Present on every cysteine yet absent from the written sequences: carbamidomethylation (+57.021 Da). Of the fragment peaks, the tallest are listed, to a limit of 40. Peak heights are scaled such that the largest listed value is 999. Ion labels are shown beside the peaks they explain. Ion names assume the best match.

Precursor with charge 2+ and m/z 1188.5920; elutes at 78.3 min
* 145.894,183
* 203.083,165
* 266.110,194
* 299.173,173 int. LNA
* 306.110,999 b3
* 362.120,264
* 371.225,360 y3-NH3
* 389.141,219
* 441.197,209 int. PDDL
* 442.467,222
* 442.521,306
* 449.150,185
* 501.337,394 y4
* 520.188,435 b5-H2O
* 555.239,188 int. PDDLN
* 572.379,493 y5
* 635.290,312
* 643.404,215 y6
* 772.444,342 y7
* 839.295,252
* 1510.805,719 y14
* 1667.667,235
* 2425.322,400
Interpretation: ASM[Oxidation]MTITNPDDLNAIEAALQLK
Posterior probability: 0.85
Close rivals: none close
Elemental formula: C100H170N26O36S2; Calculated monoisotopic mass: 2375.1712 Da; Mass error: -0.8 ppm; Bond coverage: 6 of 21; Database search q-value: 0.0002; Protein: Electron transfer flavoprotein alpha/beta-subunit N-terminal domain-containing protein (HMPREF9195_00089, A0AA87NU80); Measured neutral mass: 2375.169 Da

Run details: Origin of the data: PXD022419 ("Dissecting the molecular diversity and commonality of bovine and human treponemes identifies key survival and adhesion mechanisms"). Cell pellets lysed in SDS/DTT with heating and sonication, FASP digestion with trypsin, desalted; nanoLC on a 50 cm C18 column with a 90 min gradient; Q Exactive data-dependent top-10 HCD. Recorded for this sample: material: cell pellet. The protein sample was treated with trypsin for digestion. Instrument used: Q Exactive.